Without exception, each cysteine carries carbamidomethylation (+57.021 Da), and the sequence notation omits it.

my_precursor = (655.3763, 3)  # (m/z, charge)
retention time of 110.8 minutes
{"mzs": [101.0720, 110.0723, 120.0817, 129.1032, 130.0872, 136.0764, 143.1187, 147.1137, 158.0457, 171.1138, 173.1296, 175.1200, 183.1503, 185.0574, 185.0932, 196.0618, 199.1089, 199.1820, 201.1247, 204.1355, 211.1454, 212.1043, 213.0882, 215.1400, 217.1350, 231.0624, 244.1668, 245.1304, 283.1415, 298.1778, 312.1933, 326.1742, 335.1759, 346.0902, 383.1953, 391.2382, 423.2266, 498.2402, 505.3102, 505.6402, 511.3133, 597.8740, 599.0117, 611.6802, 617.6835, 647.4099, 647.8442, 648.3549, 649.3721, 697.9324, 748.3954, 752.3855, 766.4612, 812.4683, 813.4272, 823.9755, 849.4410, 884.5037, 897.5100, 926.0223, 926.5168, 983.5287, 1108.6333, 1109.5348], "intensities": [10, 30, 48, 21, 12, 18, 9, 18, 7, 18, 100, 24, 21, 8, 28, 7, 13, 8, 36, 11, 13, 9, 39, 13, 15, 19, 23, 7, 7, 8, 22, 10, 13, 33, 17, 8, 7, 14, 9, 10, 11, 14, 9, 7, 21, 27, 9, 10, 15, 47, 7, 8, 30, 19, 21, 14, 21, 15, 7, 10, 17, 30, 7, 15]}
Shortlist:
  LGFDHTVILRPGALLGER [near certain, 99%]
Modifications: none
Chemical formula: C89H146N26O24
Precursor mass error: +3.4 ppm
Share of listed intensity explained: 31%
Protein: Protein FMP52, mitochondrial (FMP52, Q5AP65)
Protein positions: 141-158
Organism: Candida albicans
Precursor neutral mass: 1963.107 Da
Order taken from the database: I8-R10, P11-E17
Ion assignments:
ion	m/z
y1	175.1200
y8	812.4683
y11^2+	597.8740
y12^2+	647.4099
y13^2+	697.9324
y14^2+	766.4612
y15^2+	823.9755
y16^2+	897.5100
y17^2+	926.0223
y17^3+	617.6835
b2	171.1138
a2	143.1187
parent-H2O^3+	649.3721
imm. H	110.0723
imm. F	120.0817
y17^2+ 13C	926.5168
Looks chimeric with: DPIGITTLYMGK (2+, m/z 654.85): y1 147.1137, y2 204.1355, b2 213.0882, b3 326.1742, y3 335.1759, b4 383.1953, y4 498.2402, y7 813.4272, y9 983.5287

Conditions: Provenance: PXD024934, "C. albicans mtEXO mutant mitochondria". The analysed material came from Candida albicans. Conditions of this sample: material: isolated mitochondria; extract: FASP trypsin digest. Digestion protease: trypsin. Fragmentation: HCD; instrument: LTQ Orbitrap Elite.